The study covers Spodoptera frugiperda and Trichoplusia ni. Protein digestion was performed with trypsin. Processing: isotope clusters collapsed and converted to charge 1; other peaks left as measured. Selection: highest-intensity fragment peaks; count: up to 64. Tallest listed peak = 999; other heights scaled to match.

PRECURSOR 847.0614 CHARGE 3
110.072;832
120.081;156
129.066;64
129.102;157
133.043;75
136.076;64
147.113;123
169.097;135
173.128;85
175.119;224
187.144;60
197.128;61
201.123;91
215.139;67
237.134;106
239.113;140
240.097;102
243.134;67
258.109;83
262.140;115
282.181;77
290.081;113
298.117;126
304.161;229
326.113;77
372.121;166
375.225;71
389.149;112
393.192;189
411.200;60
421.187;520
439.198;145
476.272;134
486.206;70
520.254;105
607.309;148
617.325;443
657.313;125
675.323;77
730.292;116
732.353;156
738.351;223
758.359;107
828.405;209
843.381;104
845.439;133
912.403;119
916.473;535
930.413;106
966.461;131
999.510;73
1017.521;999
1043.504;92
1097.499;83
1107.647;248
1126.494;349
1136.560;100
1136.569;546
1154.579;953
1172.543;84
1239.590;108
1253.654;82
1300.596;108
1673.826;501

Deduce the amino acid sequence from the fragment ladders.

Given a precursor m/z of 847.0614 and a charge of 3+, the neutral mass equals 2538.162 Da.

Reading the y ions from the C-terminus, with water plus a proton (19.018) as the start:
y1 147.113: +128.095 = K
y2 262.140: +115.027 = D
y3 375.225: +113.085 = L/I
y4 476.272: +101.047 = T
y5 607.309: +131.037 = M
y6 738.351: +131.042 = M
y8 966.461: +228.110 = a gap that fits D + L/I, or E + V, or M + P (order open)
y9 1126.494: +160.033 = C(+57.02)
y10 1239.590: +113.096 = L/I
How far from the last y ion to MH+? 1299.58 = a gap of unknown composition

Reading the b ions from the N-terminus, with a proton (1.007) as the start:
b 730.292: +729.285 = a gap of unknown composition
b 843.381: +113.089 = L/I
b 930.413: +87.032 = S
b 1043.504: +113.091 = L/I
b 1172.543: +129.039 = E
b 1300.596: +128.053 = Q

Result: {729.285}LSLEQLC[+57.0215]{228.110}MMTLDK, incomplete where a mass is shown. Each L may be isoleucine.

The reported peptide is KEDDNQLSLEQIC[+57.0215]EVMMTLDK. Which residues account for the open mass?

Gap 729.285 -> KEDDNQ (729.293)
Gap 228.110 -> EV (228.111)
Its calculated mass is 2538.165 Da, and the precursor gives 2538.162.

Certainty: confident, 99%
Peak assignments:
* 129.102 = y1-H2O
* 133.043 = immonium C(cam)
* 147.113 = y1
* 262.140 = y2
* 304.161 = y5 2+
* 375.225 = y3
* 389.149 = C[+57.0215]EV internal
* 476.272 = y4
* 607.309 = y5
* 675.323 = y11-H2O 2+
* 730.292 = b6
* 738.351 = y6
* 843.381 = b7
* 912.403 = b8-H2O
* 930.413 = b8
* 966.461 = y8
* 1043.504 = b9
* 1126.494 = y9
* 1172.543 = b10
* 1239.590 = y10
* 1300.596 = b11